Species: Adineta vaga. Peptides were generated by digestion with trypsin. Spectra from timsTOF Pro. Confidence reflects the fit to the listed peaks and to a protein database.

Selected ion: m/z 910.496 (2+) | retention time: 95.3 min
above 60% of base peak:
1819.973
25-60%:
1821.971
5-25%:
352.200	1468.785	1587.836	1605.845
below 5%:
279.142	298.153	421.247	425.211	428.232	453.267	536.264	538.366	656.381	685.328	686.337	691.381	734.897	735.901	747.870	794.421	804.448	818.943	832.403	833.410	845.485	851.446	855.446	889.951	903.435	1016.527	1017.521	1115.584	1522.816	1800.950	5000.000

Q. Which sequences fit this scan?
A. {"TIHPELLLAFTFFDR": "99%"}

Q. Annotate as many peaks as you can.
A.
m/z 1819.973: parent
m/z 1605.845: y13
m/z 352.200: b3
m/z 1468.785: y12
m/z 1587.836: y13-H2O
m/z 903.435: y7
m/z 691.381: b6
m/z 794.421: y13-H2O^2
m/z 804.448: b7
m/z 685.328: y5
m/z 1016.527: y8
m/z 851.446: y14-NH3^2
m/z 833.410: y6+i
m/z 734.897: y12^2
m/z 832.403: y6

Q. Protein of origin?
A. SAP domain-containing protein (JYZ213_LOCUS20158, A0A814MIM8, Adineta steineri), residues 877 to 891 (shared; other genes: 4).

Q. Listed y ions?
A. y5, y6, y7, y8, y12 and y13.

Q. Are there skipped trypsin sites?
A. No site was missed.